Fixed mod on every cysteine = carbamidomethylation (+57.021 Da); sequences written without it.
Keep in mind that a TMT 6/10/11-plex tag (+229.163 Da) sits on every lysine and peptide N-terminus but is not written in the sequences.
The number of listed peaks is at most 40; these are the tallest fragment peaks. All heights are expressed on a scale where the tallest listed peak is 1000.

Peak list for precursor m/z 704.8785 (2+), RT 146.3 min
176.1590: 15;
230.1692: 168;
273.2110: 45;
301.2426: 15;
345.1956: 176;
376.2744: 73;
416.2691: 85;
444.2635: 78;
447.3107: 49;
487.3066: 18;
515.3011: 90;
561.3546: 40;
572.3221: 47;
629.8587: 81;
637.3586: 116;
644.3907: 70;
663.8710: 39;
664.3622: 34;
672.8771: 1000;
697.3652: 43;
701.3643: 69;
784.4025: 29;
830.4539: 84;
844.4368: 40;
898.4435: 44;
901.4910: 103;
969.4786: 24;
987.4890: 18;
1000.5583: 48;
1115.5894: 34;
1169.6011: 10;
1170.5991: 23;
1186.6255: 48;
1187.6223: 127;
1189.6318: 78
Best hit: DVAGEM(+15.99)NAK
Chance of being right: 0.99
Mods: oxidation on M6
Elemental formula: C53[13C]8H103N13[15N]2O20S
Theoretical neutral mass: 1407.7434 Da
Explained intensity: 75%
Precursor neutral mass: 1407.742 Da
Residues the ladder does not order: none
Ion assignments:
- 376.27: y1 +K
- 447.31: y2 +A
- 561.35: y3 +N
- 345.20: b1 +D
- 444.26: b2 +V
- 515.30: b3 +A
- 572.32: b4 +G
- 701.36: b5 +E
- 644.39: y4-CH4SO
- 830.45: y6-CH4SO
- 901.49: y7-CH4SO
- 1000.56: y8-CH4SO
- 784.40: b6-CH4SO
- 898.44: b7-CH4SO
- 969.48: b8-CH4SO
- 416.27: a2
- 487.31: a3
- 672.88: precursor-CH4SO^2
- 230.17: cleaved tag

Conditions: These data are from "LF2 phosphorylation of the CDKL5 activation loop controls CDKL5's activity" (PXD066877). Sample organism: Chlamydomonas reinhardtii. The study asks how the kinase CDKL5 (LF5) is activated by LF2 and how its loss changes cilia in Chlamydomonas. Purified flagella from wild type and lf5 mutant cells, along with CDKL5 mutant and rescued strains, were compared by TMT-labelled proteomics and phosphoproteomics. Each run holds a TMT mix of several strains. The sample: method: TMT 6-plex, Q Exactive Plus. Digestion: trypsin. Dissociation method: HCD.